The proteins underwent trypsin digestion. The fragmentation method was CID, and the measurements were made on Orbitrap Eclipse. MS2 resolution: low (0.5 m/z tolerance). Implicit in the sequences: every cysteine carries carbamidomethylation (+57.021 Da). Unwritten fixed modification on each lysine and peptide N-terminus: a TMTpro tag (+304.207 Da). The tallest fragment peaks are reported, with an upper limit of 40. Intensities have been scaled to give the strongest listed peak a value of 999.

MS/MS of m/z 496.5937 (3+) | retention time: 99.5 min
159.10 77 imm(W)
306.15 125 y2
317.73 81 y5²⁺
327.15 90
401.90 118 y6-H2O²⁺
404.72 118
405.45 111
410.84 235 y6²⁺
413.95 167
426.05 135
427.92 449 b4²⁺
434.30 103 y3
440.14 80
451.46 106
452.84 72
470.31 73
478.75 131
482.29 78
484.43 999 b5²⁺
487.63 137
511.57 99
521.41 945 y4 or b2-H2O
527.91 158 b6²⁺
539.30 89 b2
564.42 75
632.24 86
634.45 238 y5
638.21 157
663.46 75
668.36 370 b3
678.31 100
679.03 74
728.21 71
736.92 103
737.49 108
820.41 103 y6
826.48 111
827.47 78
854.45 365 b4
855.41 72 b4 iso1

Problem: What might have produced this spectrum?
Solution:
  SFEWLSQMR (99%)

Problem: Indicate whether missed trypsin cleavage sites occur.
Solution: The peptide contains none.